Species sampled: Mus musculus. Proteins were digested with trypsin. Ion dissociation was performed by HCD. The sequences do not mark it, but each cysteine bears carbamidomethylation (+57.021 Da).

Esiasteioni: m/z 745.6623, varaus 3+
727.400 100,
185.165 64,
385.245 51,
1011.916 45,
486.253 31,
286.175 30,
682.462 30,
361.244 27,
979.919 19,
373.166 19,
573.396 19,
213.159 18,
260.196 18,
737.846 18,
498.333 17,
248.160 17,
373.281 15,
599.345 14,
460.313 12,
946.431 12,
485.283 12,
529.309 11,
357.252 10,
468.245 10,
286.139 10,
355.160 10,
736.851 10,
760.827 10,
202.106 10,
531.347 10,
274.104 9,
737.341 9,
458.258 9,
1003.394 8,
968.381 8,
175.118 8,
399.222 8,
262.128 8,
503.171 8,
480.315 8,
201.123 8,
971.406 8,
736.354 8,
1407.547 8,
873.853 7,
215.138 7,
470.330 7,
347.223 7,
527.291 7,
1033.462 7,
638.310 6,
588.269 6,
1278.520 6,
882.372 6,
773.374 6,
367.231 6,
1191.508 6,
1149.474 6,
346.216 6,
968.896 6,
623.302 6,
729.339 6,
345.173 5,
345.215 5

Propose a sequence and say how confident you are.
VISGDQDLEENM(ox)DEDRPEK 0.99

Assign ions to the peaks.
a2 (185.165) | b2 (213.159) | y4 (529.309) | y12^2+ (760.827) | y6 (773.374) | y14-17^2+ (873.853) | y14^2+ (882.372) | y16^2+ (968.381) | b17-18^2+ (971.406) | y17-17^2+ (1003.394) | y17^2+ (1011.916) | y9 (1149.474) | y10 (1278.520) | y11 (1407.547)

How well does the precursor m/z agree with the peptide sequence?
Expected m/z 745.6621; deviation +0.3 ppm.

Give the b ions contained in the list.
b2.